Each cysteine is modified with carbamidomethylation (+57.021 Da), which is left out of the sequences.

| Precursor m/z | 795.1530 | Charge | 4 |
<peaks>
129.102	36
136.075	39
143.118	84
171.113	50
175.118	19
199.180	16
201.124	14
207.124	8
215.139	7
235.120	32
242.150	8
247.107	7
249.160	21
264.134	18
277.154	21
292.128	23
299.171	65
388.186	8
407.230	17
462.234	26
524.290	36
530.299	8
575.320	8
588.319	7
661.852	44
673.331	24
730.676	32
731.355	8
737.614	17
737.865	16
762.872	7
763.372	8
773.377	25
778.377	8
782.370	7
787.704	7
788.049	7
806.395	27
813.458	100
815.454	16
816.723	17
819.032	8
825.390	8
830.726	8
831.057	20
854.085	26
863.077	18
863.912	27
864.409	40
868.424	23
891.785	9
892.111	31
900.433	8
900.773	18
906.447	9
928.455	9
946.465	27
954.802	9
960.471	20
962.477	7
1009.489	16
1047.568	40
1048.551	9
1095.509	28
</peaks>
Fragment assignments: 175.118 [y1]; 813.458 [y7]; 407.230 [y7²⁺]; 1047.568 [y9]; 524.290 [y9²⁺]; 588.319 [y11²⁺]; 661.852 [y12²⁺]; 762.872 [y14²⁺]; 806.395 [y15²⁺]; 863.912 [y16²⁺]; 1009.489 [y18²⁺]; 673.331 [y18³⁺]; 1095.509 [y20²⁺]; 730.676 [y20³⁺]; 787.704 [y21³⁺]; 830.726 [y22³⁺]; 868.424 [y23³⁺]; 960.471 [y25³⁺]; 171.113 [b2]; 299.171 [b3]; 462.234 [b4]; 575.320 [b5]; 143.118 [a2]; 207.124 [int(PH-CO)]; 235.120 [int(PH)]; 242.150 [int(LQ)]; 249.160 [int(YL-CO)]; 264.134 [int(QY-CO)]; 277.154 [int(YL)]; 292.128 [int(QY)]; 136.075 [imm(Y)]; 763.372 [y14²⁺ iso1]; 831.057 [y22³⁺ iso1]; 864.409 [y16²⁺ iso1]
Proposed sequence: GLQYLLEK[+43.0058]GDYKDSSDFGAPHPQVQSVR (0.85); alternatively something else (0.15)
Elemental formula: C140H213N39O46
Intensity explained: 70%
Bonds covered: 16 of 27
Protein match: Beta-crystallin B2 (CRYBB2, P43320)
Species: Homo sapiens
Order taken from the database: G1-L2, G9-D10, Y11-K12, S15-D16, G18-A19, P20-H21, P22-V27

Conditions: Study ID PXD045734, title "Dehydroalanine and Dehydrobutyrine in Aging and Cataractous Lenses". Taxon: Homo sapiens. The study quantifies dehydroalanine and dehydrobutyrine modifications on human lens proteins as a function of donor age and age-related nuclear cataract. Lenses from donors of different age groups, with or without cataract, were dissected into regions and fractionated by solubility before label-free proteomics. Enzyme: trypsin. Fragment spectra were generated by HCD and measured on Q Exactive.